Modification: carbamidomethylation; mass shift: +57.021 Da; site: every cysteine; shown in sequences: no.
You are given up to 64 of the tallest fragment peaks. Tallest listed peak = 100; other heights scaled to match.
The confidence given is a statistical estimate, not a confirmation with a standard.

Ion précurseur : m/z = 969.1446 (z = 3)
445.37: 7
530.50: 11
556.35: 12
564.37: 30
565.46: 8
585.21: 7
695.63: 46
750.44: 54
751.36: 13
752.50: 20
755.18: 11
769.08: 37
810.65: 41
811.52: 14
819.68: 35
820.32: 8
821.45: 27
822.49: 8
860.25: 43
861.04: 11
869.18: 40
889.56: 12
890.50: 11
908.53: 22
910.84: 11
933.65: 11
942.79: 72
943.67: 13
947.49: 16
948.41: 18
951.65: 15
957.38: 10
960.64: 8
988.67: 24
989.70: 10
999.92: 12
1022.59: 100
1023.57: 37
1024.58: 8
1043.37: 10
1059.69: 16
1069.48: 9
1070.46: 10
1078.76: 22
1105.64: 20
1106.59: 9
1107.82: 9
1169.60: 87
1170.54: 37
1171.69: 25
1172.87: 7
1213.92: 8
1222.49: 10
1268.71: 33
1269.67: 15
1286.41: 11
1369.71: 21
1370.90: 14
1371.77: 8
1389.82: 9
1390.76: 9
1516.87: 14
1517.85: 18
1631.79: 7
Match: ATIGGRPVHVASQDFTVM[Oxidation]GGSAGETQSTK
Confidence: almost certain
Modified residues: oxidation on M18
Precursor mass error: +2.9 ppm
Bond coverage: 17 of 28
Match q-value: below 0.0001
Organism: Cutibacterium granulosum
Residues the ladder does not order: A1-R6, P7-V8, S12-Q13, G23-E24, S27-K29
Matched peaks: 564.37 y5+, 750.44 y7+, 821.45 y8+, 908.53 y9+, 1022.59 y11+, 1169.60 y12+, 585.21 y12++, 1268.71 y13+, 1369.71 y14+, 1516.87 y15+, 1631.79 y16+, 556.35 b6+, 752.50 b8+, 889.56 b9+, 988.67 b10+, 1059.69 b11+, 530.50 b11++, 1389.82 b14+, 695.63 b14++, 769.08 b15++, 819.68 b16++, 869.18 b17++, 942.79 b18++, 1043.37 b21++, 1078.76 b22++, 1222.49 b25++, 1286.41 b26++, 947.49 y10-H2O+, 948.41 y10-NH3+, 810.65 b16-H2O++, 860.25 b17-H2O++, 933.65 b18-H2O++, 960.64 a10+, 999.92 b20++ or y20-H2O++, 565.46 y5+ iso1, 751.36 y7+ iso1, 822.49 y8+ iso1, 989.70 b10+ iso1, 1023.57 y11+ iso1, 1170.54 y12+ iso1, 1269.67 y13+ iso1, 1370.90 y14+ iso1, 1390.76 b14+ iso1

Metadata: Material from Cutibacterium granulosum DSM 20700 was analysed. The proteins had been digested by trypsin. Which instrument and fragmentation? Orbitrap Fusion Lumos and CID. Fragment tolerance: 0.5 m/z.